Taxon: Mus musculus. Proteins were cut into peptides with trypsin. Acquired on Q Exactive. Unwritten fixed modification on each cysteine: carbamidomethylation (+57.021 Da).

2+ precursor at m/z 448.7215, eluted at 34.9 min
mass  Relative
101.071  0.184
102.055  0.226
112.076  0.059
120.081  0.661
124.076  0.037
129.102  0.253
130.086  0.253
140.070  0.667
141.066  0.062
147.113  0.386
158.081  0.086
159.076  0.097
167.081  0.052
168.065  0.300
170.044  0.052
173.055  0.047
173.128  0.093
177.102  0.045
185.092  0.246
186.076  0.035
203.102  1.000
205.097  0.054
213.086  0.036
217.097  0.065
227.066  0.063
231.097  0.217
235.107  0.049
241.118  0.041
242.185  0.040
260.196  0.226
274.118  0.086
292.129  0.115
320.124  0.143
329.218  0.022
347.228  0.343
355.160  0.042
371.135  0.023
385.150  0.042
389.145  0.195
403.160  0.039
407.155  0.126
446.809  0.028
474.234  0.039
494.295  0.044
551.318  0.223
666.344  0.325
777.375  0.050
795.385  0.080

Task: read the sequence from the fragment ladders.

The neutral mass is 895.428 Da for the 2+ precursor at m/z 448.7215.

y ladder, starting at 19.018 for water plus a proton, read from the C-terminus:
y1 147.113: +128.095 = K
y2 260.196: +113.083 = L/I
y3 347.228: +87.032 = S
y4 494.295: +147.067 = F
y5 551.318: +57.023 = G
y6 666.344: +115.026 = D
y7 795.385: +129.041 = E
Last y ion to whole peptide (MH+): 101.05 = T

The peptide assignment is TEDGFSLK, for which the calculated mass is 895.429 Da. The mass differences alone cannot distinguish L from I.

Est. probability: 99%
Marked peaks:
E immonium: 102.055
F immonium: 120.081
y1-H2O: 129.102
y1-NH3: 130.086
y1: 147.113
int DG: 173.055
int GF-CO: 177.102
a2: 203.102
int GF: 205.097
b2-H2O: 213.086
int FS-H2O: 217.097
b2: 231.097
int FS: 235.107
y2-H2O: 242.185
y2: 260.196
int GFS-H2O: 274.118
int GFS: 292.129
int DGF: 320.124
y3-H2O: 329.218
y3: 347.228
int DGFS: 407.155
y4: 494.295
y5: 551.318
y6: 666.344
y7-H2O: 777.375
y7: 795.385